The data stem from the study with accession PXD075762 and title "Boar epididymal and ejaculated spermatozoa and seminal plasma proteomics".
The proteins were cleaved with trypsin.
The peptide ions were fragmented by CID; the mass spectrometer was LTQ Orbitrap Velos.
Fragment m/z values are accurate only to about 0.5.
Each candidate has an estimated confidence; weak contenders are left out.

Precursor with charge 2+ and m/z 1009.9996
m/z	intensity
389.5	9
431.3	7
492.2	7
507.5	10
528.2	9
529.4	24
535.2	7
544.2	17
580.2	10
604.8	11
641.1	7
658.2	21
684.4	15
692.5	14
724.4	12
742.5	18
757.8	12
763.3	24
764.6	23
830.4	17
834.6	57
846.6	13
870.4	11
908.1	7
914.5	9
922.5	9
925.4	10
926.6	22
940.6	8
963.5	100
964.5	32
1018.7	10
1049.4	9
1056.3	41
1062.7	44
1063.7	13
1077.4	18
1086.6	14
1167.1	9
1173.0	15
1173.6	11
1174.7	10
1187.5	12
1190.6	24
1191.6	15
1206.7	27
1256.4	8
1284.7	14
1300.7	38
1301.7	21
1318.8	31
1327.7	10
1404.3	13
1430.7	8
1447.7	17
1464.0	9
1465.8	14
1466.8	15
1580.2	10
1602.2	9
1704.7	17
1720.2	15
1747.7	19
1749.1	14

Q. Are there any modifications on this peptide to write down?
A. Yep: cyclisation to pyroglutamate on the N-terminus.

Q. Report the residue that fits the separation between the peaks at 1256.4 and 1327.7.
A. The match is alanine (A): gap 71.3, residue mass 71.0.

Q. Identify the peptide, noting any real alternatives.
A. [Gln->pyro-Glu]-QGKGSLFQQVEAAYQEPR
Match confidence: firm, 99%

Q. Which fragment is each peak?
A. 529.4 y4+; 692.5 y5+; 763.3 y6+; 834.6 y7+; 963.5 y8+; 1062.7 y9+; 1190.6 y10+; 1318.8 y11+; 1465.8 y12+; 1056.3 b10+; 1256.4 b12+; 1327.7 b13+; 1173.6 y10-NH3+; 1447.7 y12-H2O+; 684.4 b7-NH3+; 940.6 b9-NH3+; 964.5 y8+ isotope; 1063.7 y9+ isotope; 1174.7 y10-NH3+ isotope; 1191.6 y10+ isotope; 1466.8 y12+ isotope

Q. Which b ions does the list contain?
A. b10, b12 and b13.

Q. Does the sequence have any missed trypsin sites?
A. Yes: after K3 (1 in all).

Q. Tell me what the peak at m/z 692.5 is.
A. m/z 692.5 is due to y5+, that is, the last 5 residues (YQEPR), charge 1+.

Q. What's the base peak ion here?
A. m/z 963.5 corresponds to y8+, i.e. the last 8 residues (EAAYQEPR), charge 1+.